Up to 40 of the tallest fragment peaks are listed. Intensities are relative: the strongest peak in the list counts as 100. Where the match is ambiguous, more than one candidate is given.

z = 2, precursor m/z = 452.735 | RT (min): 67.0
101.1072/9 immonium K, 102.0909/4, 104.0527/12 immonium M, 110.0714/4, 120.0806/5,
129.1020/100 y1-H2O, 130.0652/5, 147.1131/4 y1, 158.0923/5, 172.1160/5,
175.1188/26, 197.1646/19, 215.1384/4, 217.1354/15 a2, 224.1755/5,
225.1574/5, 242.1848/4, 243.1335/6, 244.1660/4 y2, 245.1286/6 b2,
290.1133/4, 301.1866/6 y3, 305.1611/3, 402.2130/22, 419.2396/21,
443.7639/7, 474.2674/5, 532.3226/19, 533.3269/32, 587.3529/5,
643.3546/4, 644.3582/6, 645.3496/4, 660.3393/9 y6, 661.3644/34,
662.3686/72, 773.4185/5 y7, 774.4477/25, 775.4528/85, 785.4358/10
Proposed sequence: MLDMLGPK [0.90]
PTMs: none | Theoretical neutral mass: 903.4558 Da | Explained intensity: 27% | Cleavages seen: 5 of 7 | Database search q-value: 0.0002 | Protein's organism: Cupriavidus metallidurans | Order not fixed by the main ion series: D3-L5
Probable co-eluting peptide: KLELPFR (2+, m/z 451.78): y1 175.1188, b2 242.1848, y3 419.2396, y4 532.3226, y5 661.3644, y6 774.4477

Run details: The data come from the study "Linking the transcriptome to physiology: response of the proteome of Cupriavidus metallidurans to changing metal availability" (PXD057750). Sample: Cupriavidus metallidurans CH34. Experimental condition: medium: Tris-buffered mineral salt medium with sodium gluconate. The protease used was trypsin. Recorded with HCD fragmentation (instrument: Orbitrap Exploris 480).